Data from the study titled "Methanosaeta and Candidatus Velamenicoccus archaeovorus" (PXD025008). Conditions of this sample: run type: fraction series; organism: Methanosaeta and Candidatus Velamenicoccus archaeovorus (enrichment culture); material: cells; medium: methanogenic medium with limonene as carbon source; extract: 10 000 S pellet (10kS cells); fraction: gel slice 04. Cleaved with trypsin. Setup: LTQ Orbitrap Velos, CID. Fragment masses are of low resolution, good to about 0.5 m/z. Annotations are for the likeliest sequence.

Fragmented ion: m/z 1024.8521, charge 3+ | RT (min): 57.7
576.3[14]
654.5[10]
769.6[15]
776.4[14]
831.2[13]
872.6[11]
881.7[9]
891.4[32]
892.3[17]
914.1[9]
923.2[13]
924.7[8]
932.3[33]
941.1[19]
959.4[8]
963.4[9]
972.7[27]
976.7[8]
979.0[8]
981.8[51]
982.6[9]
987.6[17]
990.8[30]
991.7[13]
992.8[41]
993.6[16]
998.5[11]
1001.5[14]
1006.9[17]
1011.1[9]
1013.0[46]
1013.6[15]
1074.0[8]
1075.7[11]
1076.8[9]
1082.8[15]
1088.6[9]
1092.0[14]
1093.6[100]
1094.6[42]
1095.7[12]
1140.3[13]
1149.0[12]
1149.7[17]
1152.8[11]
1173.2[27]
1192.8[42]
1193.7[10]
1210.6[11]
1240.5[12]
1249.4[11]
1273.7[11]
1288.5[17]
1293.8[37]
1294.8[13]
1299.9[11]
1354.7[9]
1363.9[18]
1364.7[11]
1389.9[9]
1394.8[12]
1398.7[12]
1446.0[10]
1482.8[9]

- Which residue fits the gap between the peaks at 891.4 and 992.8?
  It works out to 101.4, which fits threonine (T) (residue mass 101.0).

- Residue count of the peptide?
  31 amino acid residues.

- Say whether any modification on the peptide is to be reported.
  No modifications to list.

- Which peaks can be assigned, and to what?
  576.3,y_5+
776.4,y_7+
891.4,y_8+
992.8,y_9+
1093.6,y_10+
1192.8,y_11+
1293.8,y_12+
1394.8,y_13+
1152.8,y_24++
1210.6,y_25++
1288.5,y_27++
654.5,b_6+
769.6,b_7+
987.6,b_9+
1088.6,b_10+
1273.7,b_13+
941.1,b_20++
990.8,b_21++
1092.0,b_23++
1149.0,b_24++
1249.4,b_26++
1299.9,b_27++
1363.9,b_28++
1075.7,y_10-H2O+
881.7,b_19-H2O++
932.3,b_20-H2O++
981.8,b_21-H2O++
1082.8,b_23-H2O++
1140.3,b_24-H2O++
892.3,y_8+ isotope
993.6,y_9+ isotope
1076.8,y_10-H2O+ isotope
1094.6,y_10+ isotope
1193.7,y_11+ isotope
1294.8,y_12+ isotope

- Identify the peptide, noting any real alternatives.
  1) LRDIGVDFATGGAGSSSSTTVTTDSITQSLK (confidence 0.99)

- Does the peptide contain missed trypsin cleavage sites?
  Uncut after R2; total 1.

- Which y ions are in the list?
  y5, y7, y8, y9, y10, y11, y12, y13, y24, y25 and y27.